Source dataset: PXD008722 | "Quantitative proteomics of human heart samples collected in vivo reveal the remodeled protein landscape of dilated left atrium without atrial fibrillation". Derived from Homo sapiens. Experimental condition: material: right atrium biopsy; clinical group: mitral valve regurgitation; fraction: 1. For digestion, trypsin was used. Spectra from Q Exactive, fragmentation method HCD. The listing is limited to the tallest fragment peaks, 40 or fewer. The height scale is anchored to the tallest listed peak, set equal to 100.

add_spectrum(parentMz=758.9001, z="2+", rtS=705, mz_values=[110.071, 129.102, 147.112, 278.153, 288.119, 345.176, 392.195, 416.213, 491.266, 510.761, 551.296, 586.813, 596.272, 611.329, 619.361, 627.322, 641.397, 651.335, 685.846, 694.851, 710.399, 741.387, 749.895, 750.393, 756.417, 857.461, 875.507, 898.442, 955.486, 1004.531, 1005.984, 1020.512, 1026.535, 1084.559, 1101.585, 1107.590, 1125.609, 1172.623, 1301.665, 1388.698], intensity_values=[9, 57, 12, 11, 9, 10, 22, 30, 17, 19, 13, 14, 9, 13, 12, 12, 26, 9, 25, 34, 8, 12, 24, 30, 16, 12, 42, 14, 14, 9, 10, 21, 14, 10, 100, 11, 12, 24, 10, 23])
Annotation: y1 at 147.11; y2 at 278.15; y3 at 392.20; y4 at 491.27; y5 at 619.36; y6 at 756.42; y7 at 857.46; y8 at 1004.53; y9 at 1101.59; y9 2+ at 551.30; y10 at 1172.62; y10 2+ at 586.81; y11 at 1301.67; y11 2+ at 651.34; y12 at 1388.70; y12 2+ at 694.85; b3 at 345.18; b4 at 416.21; b8 at 898.44; b9 at 1026.54; b10 at 1125.61; b12 2+ at 685.85; y1-H2O at 129.10; y9-NH3 at 1084.56; b10-H2O at 1107.59; precursor-H2O 2+ at 749.90; precursor-NH3 2+ at 750.39; int. SEA at 288.12; int. PFTHK at 611.33; int. PFTHKV at 710.40; imm(H) at 110.07
ID: KSEAPFTHKVNMK
Match confidence: 99%
Formula: C67H109N19O19S | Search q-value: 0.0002 | From protein: Nexilin (NEXN, Q0ZGT2) | Protein positions: 502-514 | Stretches of unproven order: none